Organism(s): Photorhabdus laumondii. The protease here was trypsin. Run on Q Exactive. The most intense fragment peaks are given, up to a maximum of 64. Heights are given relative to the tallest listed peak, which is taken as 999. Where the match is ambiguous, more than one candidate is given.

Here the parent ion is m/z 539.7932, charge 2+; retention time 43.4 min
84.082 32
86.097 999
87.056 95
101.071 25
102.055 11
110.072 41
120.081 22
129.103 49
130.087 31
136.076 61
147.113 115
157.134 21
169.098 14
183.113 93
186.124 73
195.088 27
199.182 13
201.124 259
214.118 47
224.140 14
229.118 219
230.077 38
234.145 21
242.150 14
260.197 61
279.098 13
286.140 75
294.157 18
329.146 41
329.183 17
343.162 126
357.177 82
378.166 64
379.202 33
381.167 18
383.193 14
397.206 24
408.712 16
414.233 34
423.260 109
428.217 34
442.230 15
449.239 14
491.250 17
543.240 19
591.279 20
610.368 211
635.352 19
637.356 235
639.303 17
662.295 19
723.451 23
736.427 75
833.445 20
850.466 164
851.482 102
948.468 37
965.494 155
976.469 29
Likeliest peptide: LDNVVDYLK (very high)
Modified residues: none
Molecular formula: C49H79N11O16
Theoretical neutral mass: 1077.5706 Da
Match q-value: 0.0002
Protein match: Proline--tRNA ligase (proS, Q7N8M7)
Organism: Photorhabdus laumondii
Precursor neutral mass: 1077.572 Da
Order not shown by the fragments: V5-D6
Explained peaks:
ion	m/z
y1	147.113
y2	260.197
y3	423.260
y5	637.356
y6	736.427
y7	850.466
y8	965.494
b2	229.118
b3	343.162
b4	442.230
y1-H2O	129.103
y1-NH3	130.087
y7-NH3	833.445
y8-NH3	948.468
b6-NH3	639.303
a2	201.124
a4	414.233
int NV-CO	186.124
int NV	214.118
int DN	230.077
int DY	279.098
int DNV	329.146
int VDY	378.166
int DNVV	428.217
int VDYL	491.250
imm(K-NH3)	84.082
imm(L/I)	86.097
imm(N)	87.056
imm(Y)	136.076
y7 13C	851.482